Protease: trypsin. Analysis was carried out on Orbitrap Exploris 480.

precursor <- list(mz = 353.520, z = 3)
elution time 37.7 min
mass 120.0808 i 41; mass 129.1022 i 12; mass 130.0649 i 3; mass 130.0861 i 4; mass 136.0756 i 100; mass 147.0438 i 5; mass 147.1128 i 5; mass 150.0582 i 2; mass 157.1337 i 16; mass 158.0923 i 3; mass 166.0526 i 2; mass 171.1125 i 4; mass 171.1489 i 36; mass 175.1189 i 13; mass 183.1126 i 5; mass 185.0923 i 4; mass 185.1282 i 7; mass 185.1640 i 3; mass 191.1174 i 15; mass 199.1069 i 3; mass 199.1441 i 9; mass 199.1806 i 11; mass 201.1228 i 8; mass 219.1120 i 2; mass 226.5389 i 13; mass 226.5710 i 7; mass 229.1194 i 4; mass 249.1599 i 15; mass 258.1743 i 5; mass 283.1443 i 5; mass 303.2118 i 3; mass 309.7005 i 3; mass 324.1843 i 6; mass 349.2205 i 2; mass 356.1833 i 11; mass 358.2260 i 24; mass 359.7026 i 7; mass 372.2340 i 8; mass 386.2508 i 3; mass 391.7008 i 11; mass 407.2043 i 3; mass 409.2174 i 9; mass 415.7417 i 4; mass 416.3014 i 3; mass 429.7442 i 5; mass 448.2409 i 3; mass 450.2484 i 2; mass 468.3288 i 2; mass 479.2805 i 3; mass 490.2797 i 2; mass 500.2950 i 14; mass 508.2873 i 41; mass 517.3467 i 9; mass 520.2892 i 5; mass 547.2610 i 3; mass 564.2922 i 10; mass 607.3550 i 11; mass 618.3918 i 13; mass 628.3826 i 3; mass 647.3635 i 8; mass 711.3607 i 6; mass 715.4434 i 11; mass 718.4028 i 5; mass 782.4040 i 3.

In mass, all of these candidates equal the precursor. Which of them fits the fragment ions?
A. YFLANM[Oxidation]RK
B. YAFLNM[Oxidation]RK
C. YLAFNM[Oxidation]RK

C: YLAFNM[Oxidation]RK.

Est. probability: 99%
Matched peaks: Y immonium (136.0756), F immonium (120.0808), a2 (249.1599), y4-CH4SO (500.2950), y1-H2O (129.1022), y6(2+) (391.7008), y5(2+) (356.1833), y4 (564.2922), y5-CH4SO (647.3635), y6-CH4SO(2+) (359.7026), y5-CH4SO(2+) (324.1843), y5 (711.3607), y1 (147.1128), y6-CH4SO (718.4028), y1-NH3 (130.0861), y3-CH4SO (386.2508), y2 (303.2118), y6 (782.4040), y7(2+) (448.2409), y4-NH3 (547.2610), y3 (450.2484)